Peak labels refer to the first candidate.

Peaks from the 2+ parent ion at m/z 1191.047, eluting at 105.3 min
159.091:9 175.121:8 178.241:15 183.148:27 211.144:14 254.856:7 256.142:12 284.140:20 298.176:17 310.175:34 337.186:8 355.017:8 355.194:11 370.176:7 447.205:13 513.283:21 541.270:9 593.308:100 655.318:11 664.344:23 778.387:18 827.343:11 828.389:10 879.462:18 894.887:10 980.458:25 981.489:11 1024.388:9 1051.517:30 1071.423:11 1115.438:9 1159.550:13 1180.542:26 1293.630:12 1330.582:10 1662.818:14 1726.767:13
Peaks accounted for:
- y2, 310.175
- y4, 593.308
- y5, 664.344
- y6, 778.387
- y9, 1051.517
- y11, 1293.630
- y15, 1726.767
- b2, 211.144
- b3, 298.176
- b4, 355.194
- b5, 541.270
- b6, 655.318
- b12, 1330.582
- b4-H2O, 337.186
- b10-NH3, 1071.423
- a2, 183.148
- a5, 513.283
- internal PW-CO, 256.142
- internal PW, 284.140
- internal PWY, 447.205
- Imm-W, 159.091
Best candidate: PISGWNGDNM[Oxidation]IEATTNAPWYK (prob. 0.99)
Modified residues: oxidation on M10 | Cleavages seen: 11 of 20 | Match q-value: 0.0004 | Peptide ends: one end was not made by the enzyme | Stretches of unproven order: P1-I2, G7-M10, I11-E12, A13-T15, P18-W19, Y20-K21

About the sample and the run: Experimental condition: organism: Saccharomyces cerevisiae. The digestion used trypsin. Fragmentation type: HCD.